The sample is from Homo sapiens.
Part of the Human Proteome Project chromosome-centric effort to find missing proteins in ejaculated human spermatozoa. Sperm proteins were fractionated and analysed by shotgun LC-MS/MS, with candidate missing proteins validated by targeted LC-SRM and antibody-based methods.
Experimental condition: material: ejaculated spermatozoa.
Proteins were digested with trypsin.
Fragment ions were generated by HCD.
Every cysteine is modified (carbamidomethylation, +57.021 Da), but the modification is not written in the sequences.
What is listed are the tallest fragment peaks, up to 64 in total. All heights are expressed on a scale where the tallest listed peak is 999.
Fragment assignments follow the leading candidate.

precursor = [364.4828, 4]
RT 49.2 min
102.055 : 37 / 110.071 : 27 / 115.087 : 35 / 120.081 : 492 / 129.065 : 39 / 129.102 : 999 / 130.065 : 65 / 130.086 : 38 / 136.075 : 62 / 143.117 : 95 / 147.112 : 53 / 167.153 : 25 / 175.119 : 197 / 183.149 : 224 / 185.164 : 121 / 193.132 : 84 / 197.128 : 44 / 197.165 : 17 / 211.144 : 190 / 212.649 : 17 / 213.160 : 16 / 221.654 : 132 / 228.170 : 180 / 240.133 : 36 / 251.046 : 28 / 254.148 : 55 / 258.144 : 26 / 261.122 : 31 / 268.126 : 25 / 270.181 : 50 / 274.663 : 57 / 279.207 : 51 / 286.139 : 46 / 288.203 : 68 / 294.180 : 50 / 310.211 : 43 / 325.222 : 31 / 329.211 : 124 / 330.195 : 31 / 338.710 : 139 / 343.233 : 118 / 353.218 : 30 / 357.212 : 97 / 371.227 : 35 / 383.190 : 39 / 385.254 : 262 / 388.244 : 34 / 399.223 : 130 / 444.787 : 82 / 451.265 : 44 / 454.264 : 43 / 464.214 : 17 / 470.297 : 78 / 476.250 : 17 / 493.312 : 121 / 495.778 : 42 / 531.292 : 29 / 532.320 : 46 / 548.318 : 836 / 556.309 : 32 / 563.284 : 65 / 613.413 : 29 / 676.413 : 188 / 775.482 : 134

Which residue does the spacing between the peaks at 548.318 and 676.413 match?
Difference 128.095, in line with lysine (K) (residue mass 128.095).

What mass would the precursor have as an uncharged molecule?
M = (m/z − 1.00728) × 4 = 1453.902 Da.

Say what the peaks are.
y1 175.12; y2 288.20; y3 451.27; y4 548.32; y4++ 274.66; y5 676.41; y5++ 338.71; y6 775.48; y6++ 388.24; y7++ 444.79; y8++ 493.31; y8+++ 329.21; b2 228.17; b3 357.21; b4 470.30; y4-NH3 531.29; y5-NH3++ 330.20; b2-NH3 211.14; int(LV-CO) 185.16; int(LV) 213.16; int(KQ(+0.98)) 258.14; int(PY) 261.12; int(PLV) 310.21; int(VKP) 325.22; int(KQ(+0.98)L) 371.23; immonium Y 136.08

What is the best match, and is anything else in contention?
* VKQ(+0.98)LPLVKPYLR (confidence 99%)